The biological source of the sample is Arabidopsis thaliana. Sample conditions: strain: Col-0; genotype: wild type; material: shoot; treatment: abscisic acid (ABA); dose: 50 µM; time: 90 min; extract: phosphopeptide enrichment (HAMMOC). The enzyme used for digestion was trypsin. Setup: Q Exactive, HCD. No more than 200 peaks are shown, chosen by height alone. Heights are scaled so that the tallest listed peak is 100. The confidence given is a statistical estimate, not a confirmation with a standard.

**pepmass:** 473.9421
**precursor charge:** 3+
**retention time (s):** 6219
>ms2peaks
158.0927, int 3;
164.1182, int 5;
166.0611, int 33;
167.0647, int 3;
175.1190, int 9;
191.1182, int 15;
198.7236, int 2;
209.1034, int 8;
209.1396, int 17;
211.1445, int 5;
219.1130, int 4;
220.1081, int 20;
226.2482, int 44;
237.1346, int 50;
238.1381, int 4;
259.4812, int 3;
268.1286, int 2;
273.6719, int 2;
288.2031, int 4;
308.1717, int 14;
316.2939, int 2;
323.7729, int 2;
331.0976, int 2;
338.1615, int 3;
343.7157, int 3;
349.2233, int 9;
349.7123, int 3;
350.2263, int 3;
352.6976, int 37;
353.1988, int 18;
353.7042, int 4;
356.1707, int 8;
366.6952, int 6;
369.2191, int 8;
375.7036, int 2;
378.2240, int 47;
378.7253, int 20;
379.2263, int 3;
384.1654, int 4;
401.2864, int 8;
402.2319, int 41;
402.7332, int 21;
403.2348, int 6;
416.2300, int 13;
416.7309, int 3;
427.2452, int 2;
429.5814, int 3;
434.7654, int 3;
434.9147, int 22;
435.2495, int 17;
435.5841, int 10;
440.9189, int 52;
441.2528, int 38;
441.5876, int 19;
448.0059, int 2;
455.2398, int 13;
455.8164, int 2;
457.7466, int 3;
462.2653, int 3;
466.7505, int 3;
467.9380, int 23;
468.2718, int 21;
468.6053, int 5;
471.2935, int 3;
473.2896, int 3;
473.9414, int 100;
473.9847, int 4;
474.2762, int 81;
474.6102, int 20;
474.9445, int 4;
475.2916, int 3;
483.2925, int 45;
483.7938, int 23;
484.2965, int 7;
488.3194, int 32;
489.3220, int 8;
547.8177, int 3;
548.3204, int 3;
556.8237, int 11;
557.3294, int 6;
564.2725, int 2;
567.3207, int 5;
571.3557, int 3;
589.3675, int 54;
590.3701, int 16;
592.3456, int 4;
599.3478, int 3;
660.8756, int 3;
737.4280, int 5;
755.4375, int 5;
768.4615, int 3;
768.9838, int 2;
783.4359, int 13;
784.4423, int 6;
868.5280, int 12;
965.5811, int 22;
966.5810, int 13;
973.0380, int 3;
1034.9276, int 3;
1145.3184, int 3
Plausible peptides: {"VHAFPLS(-h2o)PTSLLR": "good, 90%"}
Modified residues: dehydration on S7; Error: +0.7 ppm; Matched intensity: 70%; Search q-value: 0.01; Precursor neutral mass: 1418.804 Da; Order taken from the database: none
Ion assignments: 473.94 -> precursor^3; 474.28 -> precursor^3 iso1; 589.37 -> y5; 440.92 -> y12^3; 237.13 -> b2; 378.22 -> y7^2; 483.29 -> y9^2; 441.25 -> y12^3 iso1; 488.32 -> y4; 467.94 -> precursor-H2O^3; 483.79 -> y9^2 iso1; 965.58 -> y9; 468.27 -> precursor-H2O^3 iso1; 474.61 -> precursor^3 iso2; 378.73 -> y7^2 iso1; 441.59 -> y12^3 iso2; 209.14 -> a2; 590.37 -> y5 iso1; 191.12 -> int. AF-CO; 308.17 -> b3; 455.24 -> b4; 416.23 -> b8^2; 966.58 -> y9 iso1; 868.53 -> y8; 556.82 -> y10^2; 175.12 -> y1; 209.10 -> int. HA; 489.32 -> y4 iso1; 369.22 -> y7-H2O^2; 356.17 -> int. HAF; 401.29 -> y3; 484.30 -> y9^2 iso2; 557.33 -> y10^2 iso1; 755.44 -> y7; 468.61 -> precursor-H2O^3 iso2; 211.14 -> int. PL; 737.43 -> y7-H2O; 288.20 -> y2; 238.14 -> b2 iso1; 474.94 -> precursor^3 iso3; 219.11 -> int. AF; 592.35 -> y11^2; 416.73 -> b8^2 iso1; 434.77 -> y8^2; 547.82 -> y10-H2O^2; 548.32 -> y10-H2O^2 iso1; 379.23 -> y7^2 iso2; 466.75 -> b9^2; 457.75 -> b9-H2O^2; 471.29 -> y4-NH3; 571.36 -> y5-H2O; 343.72 -> y6^2; 660.88 -> y12^2; 158.09 -> y1-NH3; 427.25 -> a4; 268.13 -> int. S(-h2o)PT